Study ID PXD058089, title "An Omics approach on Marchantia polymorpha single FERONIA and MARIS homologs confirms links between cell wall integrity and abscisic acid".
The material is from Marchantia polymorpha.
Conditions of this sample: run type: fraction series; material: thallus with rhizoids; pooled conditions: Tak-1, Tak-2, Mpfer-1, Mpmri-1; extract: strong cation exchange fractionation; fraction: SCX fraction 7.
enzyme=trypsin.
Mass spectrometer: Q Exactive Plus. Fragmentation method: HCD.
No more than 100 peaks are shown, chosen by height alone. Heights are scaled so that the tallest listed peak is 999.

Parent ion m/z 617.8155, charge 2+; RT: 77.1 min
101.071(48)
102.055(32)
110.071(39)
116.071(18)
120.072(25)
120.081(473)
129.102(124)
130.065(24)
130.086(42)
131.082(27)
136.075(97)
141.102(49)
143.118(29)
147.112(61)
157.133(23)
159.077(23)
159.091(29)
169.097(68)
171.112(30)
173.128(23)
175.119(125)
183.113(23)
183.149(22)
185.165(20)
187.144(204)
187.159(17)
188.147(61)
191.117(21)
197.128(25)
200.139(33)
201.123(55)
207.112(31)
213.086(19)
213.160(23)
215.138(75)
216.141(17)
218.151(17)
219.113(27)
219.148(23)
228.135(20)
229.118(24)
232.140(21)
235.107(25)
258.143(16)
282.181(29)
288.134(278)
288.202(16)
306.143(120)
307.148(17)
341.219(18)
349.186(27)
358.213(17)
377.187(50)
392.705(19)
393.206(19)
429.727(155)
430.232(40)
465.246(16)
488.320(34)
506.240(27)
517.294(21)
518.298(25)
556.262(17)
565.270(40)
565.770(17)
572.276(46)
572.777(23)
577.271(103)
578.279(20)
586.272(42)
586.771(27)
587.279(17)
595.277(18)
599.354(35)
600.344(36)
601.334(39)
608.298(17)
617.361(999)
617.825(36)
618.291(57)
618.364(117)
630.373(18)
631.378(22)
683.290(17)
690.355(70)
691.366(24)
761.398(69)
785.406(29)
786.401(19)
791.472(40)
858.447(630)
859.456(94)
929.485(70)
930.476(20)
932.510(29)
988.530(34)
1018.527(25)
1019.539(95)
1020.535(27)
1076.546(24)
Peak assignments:
mz,ion
175.119,y1 +R
506.240,y4 +EAM
577.271,y5 +A
690.355,y6 +L
761.398,y7 +A
429.727,y8++ +P
465.246,y9++ +A
1076.546,y10 +F
159.077,b2 +AS
306.143,b3 +F
377.187,b4 +A
858.447,b9
929.485,b10 +A
288.134,b3-H2O
131.082,a2
349.186,a4
141.102,int AP-CO
169.097,int AP
191.117,int FA-CO
207.112,int SF-CO
219.113,int FA
235.107,int SF
282.181,int PAL
102.055,Imm-E
120.081,Imm-F
307.148,b3 13C
430.232,y8++ 13C
578.279,y5 13C
859.456,b9 13C
Proposed peptide: ASFAPALAEAMR
Probability correct: 0.99
Mods: none
Molecular formula: C54H87N15O16S
Explained intensity: 44%
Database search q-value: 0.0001